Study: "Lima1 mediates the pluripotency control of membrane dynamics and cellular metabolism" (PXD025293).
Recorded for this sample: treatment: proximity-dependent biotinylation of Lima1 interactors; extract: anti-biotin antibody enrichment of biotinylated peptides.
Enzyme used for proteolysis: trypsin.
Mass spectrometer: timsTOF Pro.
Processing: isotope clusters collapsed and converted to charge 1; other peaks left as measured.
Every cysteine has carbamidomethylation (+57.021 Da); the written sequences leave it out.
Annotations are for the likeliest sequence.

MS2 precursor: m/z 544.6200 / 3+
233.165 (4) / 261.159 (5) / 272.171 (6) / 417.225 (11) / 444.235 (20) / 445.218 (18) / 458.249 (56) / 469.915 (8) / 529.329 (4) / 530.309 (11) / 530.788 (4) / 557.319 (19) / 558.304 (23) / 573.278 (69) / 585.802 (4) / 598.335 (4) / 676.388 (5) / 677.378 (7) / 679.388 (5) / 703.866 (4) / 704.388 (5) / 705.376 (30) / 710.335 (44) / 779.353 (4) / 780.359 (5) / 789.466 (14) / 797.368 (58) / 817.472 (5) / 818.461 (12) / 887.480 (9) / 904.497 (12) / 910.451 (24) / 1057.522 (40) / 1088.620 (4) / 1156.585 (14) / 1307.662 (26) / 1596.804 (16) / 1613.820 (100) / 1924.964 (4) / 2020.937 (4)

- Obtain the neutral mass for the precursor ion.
  1630.838 Da; that is (m/z − 1.00728) times 3.

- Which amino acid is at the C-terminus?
  R = arginine.

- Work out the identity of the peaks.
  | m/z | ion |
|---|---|
| 272.171 | y2 |
| 458.249 | y3 |
| 573.278 | y4 |
| 710.335 | y5 |
| 797.368 | y6 |
| 910.451 | y7 |
| 1057.522 | y8 |
| 585.802 | y9 2+ |
| 1307.662 | y10 |
| 703.866 | y11 2+ |
| 779.353 | y6-H2O |
| 444.235 | b4-H2O |
| 445.218 | b4-NH3 |
| 557.319 | b5-H2O |
| 558.304 | b5-NH3 |
| 704.388 | b6-H2O |
| 705.376 | b6-NH3 |
| 817.472 | b7-H2O |
| 818.461 | b7-NH3 |
| 904.497 | b8-H2O |
| 1156.585 | b10-H2O |
| 233.165 | int(IF-CO) |
| 261.159 | int(IF) |

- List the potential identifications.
  * QPVHIFLSHDWPR [99%]